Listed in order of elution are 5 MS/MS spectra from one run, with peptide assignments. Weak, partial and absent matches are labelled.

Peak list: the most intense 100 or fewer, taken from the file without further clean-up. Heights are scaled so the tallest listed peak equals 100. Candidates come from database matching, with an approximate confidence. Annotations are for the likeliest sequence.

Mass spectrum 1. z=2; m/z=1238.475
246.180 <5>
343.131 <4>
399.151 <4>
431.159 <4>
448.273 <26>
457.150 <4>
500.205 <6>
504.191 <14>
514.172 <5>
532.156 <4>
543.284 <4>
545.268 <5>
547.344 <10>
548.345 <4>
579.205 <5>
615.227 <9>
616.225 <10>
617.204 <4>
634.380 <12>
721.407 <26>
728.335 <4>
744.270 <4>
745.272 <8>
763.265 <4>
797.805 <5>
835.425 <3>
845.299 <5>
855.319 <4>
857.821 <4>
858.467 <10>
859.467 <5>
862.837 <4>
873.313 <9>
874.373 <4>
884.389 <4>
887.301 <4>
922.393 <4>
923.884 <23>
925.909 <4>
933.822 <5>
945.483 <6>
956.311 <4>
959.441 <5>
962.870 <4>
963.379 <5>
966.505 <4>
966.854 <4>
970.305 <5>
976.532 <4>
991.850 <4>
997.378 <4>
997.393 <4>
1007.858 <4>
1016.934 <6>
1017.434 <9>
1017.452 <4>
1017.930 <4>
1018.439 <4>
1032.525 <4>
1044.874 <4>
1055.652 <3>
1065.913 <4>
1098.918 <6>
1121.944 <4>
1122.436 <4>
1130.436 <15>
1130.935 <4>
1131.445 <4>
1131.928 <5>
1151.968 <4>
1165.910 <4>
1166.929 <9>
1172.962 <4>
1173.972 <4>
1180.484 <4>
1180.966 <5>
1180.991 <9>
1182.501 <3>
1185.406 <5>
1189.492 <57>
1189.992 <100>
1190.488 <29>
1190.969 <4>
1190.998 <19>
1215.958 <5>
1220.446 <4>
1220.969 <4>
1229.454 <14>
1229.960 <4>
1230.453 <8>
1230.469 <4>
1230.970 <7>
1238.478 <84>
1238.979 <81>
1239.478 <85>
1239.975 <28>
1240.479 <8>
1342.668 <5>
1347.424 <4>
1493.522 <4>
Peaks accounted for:
* 246.180 = y2
* 448.273 = y4
* 514.172 = b5-H2O
* 547.344 = y5
* 548.345 = y5 iso1
* 615.227 = b6-H3PO4
* 634.380 = y6
* 721.407 = y7
* 744.270 = b7-H3PO4
* 858.467 = y8
* 859.467 = y8 iso1
* 873.313 = b8-H3PO4
* 923.884 = y17-H3PO4 2+
* 945.483 = y9
* 956.311 = b17-H2O 2+
* 1016.934 = y19-H3PO4 2+
* 1017.434 = y19-H3PO4 2+ iso1
* 1017.930 = y19-H3PO4 2+ iso2
* 1018.439 = y19-H3PO4 2+ iso3
* 1032.525 = y10
* 1065.913 = y19 2+
* 1121.944 = y20-NH3 2+
* 1130.436 = y20 2+
* 1130.935 = y20 2+ iso1
* 1131.445 = y20 2+ iso2
* 1189.492 = precursor-H3PO4 2+
* 1189.992 = precursor-H3PO4 2+ iso1
* 1190.488 = precursor-H3PO4 2+ iso2
* 1190.998 = precursor-H3PO4 2+ iso3
* 1229.454 = precursor-H2O 2+
* 1229.960 = precursor-H2O 2+ iso1
* 1230.453 = precursor-H2O 2+ iso2
* 1230.469 = precursor-H2O 2+ iso2
* 1230.970 = precursor-H2O 2+ iso3
* 1238.478 = precursor 2+
* 1238.979 = precursor 2+ iso1
* 1239.478 = precursor 2+ iso2
* 1239.975 = precursor 2+ iso3
Proposed peptide: SEEGET[+79.9663]EEDDQDSSHSSVTTVK - strong
Explained intensity: 71%
Measured neutral mass: 2474.935 Da
Termini: one end was not made by the enzyme

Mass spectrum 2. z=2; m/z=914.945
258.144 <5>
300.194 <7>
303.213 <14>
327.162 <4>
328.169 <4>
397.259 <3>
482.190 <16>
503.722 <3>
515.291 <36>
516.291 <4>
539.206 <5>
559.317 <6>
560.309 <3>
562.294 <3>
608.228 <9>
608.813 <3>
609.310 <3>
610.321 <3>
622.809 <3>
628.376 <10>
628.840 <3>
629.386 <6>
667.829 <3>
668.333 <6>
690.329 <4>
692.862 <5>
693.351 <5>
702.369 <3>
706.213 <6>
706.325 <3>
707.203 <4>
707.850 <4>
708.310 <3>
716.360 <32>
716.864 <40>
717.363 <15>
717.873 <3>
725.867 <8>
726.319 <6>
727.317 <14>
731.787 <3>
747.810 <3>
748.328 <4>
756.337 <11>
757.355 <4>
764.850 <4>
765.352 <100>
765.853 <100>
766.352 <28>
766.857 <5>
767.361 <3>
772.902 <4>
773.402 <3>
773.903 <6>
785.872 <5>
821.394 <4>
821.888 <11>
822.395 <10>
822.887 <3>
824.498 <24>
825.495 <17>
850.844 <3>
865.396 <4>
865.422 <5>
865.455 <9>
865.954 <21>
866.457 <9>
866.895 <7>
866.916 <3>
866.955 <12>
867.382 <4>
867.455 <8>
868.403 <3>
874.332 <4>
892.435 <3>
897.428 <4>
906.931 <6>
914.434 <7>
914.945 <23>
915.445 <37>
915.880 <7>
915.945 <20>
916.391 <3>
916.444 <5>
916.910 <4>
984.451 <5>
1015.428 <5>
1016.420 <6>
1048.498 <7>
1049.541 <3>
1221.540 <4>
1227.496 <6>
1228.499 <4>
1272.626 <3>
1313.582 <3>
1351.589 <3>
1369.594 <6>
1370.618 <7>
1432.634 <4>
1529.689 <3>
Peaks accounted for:
* 258.144 = b3
* 327.162 = b4-H2O
* 515.291 = b6
* 516.291 = b6 iso1
* 559.317 = y5
* 692.862 = y15-H3PO4 2+
* 708.310 = y6-H2O
* 726.319 = y6
* 727.317 = y6 iso1
* 1351.589 = y14-H2O
* 1369.594 = y14
Proposed peptide: SAVSIGGGNTSAVS[+79.9663]PSSIR via the M+2 peak - weak; alternatively SVLPPDGNGS[+79.9663]PVLPDKR via the M+1 peak - very weak; alternatively SAVSIGGGN[+0.9840]TSAVS[+79.9663]PSSIR via the M+1 peak - very weak
Measured neutral mass: 1827.875 Da (M+2 peak)

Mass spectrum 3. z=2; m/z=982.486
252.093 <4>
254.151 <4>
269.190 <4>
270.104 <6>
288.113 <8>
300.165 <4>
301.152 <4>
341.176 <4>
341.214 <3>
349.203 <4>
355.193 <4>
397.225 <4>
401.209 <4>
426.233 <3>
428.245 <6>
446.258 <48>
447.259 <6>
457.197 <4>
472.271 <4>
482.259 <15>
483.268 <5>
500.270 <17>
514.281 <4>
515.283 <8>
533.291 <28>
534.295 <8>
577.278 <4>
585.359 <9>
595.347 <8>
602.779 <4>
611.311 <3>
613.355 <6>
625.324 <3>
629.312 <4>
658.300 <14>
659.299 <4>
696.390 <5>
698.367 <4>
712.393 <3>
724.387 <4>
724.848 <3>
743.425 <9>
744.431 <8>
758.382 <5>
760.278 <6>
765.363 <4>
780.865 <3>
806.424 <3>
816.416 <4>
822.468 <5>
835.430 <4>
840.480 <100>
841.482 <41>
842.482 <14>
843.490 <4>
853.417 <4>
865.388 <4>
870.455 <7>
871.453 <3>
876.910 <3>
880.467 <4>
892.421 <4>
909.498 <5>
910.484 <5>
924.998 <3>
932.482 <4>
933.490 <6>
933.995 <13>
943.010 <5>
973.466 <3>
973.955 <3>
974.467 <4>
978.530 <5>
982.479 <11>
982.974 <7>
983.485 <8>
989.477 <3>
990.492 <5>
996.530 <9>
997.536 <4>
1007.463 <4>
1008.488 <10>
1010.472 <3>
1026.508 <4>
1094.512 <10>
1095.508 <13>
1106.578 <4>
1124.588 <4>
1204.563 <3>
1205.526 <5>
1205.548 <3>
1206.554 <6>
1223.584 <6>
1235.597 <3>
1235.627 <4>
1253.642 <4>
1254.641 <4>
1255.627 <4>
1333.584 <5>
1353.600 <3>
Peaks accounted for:
* 349.203 = y3
* 428.245 = y4-H2O
* 446.258 = y4
* 447.259 = y4 iso1
* 472.271 = a5
* 482.259 = b5-H2O
* 500.270 = b5
* 515.283 = y5-H2O
* 533.291 = y5
* 534.295 = y5 iso1
* 585.359 = a6
* 595.347 = b6-H2O
* 602.779 = y11-H2O 2+
* 613.355 = b6
* 724.387 = b7-H2O
* 743.425 = y7
* 744.431 = y7 iso1
* 822.468 = y8-H2O
* 840.480 = y8
* 841.482 = y8 iso1
* 842.482 = y8 iso2
* 843.490 = y8 iso3
* 853.417 = b8-NH3
* 870.455 = b8
* 871.453 = b8 iso1
* 909.498 = y9-H3PO4
* 933.490 = precursor-H3PO4 2+
* 933.995 = precursor-H3PO4 2+ iso1
* 973.466 = precursor-H2O 2+
* 973.955 = precursor-NH3 2+
* 982.479 = precursor 2+
* 982.974 = precursor 2+ iso1
* 989.477 = y9-H2O
* 996.530 = y10-H3PO4
* 997.536 = y10-H3PO4 iso1
* 1007.463 = y9
* 1026.508 = b10-H3PO4
* 1094.512 = y10
* 1095.508 = y10 iso1
* 1124.588 = y11-H3PO4
* 1204.563 = y11-H2O
* 1205.548 = y11-NH3
* 1253.642 = y12-H3PO4
* 1254.641 = y12-H3PO4 iso1
* 1333.584 = y12-H2O
Proposed peptide: VLEGTIEQSS[+79.9663]PPLSPTTK - very strong
Explained intensity: 67%
Measured neutral mass: 1962.957 Da
Termini: one end was not made by the enzyme

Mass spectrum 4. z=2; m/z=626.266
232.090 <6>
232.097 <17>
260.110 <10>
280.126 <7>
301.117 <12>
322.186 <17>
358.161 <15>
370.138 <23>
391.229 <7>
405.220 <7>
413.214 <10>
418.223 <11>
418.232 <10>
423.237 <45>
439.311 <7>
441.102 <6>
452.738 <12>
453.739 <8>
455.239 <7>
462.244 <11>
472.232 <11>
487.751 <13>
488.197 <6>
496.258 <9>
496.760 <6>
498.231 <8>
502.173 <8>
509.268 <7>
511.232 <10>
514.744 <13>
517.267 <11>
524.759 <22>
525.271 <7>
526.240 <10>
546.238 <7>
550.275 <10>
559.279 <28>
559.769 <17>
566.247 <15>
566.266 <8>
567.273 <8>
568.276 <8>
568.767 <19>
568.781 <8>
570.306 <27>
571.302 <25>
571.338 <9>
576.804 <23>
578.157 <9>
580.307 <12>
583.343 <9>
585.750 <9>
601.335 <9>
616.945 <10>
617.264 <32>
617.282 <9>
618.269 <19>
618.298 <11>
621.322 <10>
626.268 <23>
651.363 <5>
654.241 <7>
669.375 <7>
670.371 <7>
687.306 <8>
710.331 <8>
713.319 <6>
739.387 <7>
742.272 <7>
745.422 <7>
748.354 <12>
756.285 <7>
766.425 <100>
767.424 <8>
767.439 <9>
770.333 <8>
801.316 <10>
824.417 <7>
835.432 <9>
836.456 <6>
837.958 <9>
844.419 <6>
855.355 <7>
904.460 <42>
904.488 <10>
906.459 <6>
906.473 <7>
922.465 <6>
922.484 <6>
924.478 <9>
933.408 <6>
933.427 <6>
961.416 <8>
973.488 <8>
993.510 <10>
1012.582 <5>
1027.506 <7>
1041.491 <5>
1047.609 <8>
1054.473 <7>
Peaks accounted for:
* 232.097 = b3
* 301.117 = b4-H2O
* 322.186 = y2
* 418.232 = y7-H3PO4 2+
* 423.237 = y3
* 570.306 = y4
* 651.363 = y5-H2O
* 669.375 = y5
* 766.425 = y6
* 767.424 = y6 iso1
* 922.484 = y8-H3PO4
* 933.427 = y7
Proposed peptide: SGSSS[+79.9663]PVFTFR - strong
Explained intensity: 22%
Measured neutral mass: 1250.517 Da
Termini: one end was not made by the enzyme

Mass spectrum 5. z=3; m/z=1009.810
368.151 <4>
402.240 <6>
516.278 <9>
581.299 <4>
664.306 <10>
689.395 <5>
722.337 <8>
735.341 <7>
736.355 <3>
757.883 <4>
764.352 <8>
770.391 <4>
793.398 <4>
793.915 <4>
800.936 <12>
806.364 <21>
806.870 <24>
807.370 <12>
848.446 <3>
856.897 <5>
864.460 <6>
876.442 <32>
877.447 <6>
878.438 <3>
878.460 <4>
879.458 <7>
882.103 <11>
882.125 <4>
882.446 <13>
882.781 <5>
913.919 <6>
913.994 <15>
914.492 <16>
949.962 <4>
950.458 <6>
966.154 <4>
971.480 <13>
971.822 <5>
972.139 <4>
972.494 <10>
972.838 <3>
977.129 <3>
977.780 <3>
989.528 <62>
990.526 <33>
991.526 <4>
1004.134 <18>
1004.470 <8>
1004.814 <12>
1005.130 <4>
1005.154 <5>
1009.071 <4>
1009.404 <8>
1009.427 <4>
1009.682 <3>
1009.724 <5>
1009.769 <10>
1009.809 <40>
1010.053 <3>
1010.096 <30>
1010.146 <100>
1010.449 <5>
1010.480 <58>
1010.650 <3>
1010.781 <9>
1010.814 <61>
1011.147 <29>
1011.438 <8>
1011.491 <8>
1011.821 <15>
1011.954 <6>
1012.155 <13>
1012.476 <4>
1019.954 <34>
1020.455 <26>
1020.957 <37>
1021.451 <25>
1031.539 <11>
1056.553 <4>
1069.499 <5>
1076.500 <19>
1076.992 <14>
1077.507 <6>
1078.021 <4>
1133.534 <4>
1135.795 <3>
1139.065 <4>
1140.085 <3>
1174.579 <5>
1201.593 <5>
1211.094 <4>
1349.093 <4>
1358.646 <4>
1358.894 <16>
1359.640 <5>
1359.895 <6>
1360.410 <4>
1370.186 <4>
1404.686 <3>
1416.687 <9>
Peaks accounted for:
* 402.240 = y3
* 516.278 = y10 2+
* 689.395 = y6
* 722.337 = y14 2+
* 806.364 = y16 2+
* 806.870 = y16 2+ iso1
* 807.370 = y16 2+ iso2
* 848.446 = a8
* 856.897 = y17 2+
* 876.442 = b8
* 877.447 = b8 iso1
* 913.919 = y19 2+
* 949.962 = b20-H3PO4 2+
* 950.458 = b20-H3PO4 2+ iso1
* 989.528 = b9
* 990.526 = b9 iso1
* 991.526 = b9 iso2
* 1004.134 = precursor-NH3 3+
* 1004.470 = precursor-NH3 3+ iso1
* 1009.809 = precursor 3+
* 1010.146 = precursor 3+ iso1
* 1010.480 = precursor 3+ iso2
* 1010.814 = precursor 3+ iso3
* 1011.438 = y21-NH3 2+
* 1019.954 = y21 2+
* 1020.455 = y21 2+ iso1
* 1020.957 = y21 2+ iso2
* 1021.451 = y21 2+ iso3
* 1031.539 = y10
* 1076.500 = y22 2+
* 1076.992 = y22 2+ iso1
* 1201.593 = b11
* 1359.640 = y27-H2O 2+
* 1416.687 = b14
Proposed peptide: SFGDKDLILPN[+0.9840]GGTPAGTSS[+79.9663]PASSSSLLNR - strong
Explained intensity: 61%
Measured neutral mass: 3026.408 Da

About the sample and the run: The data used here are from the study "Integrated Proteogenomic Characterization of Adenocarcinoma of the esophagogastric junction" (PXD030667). Organism: Homo sapiens. Digestion was done with trypsin. MS used: autoflex.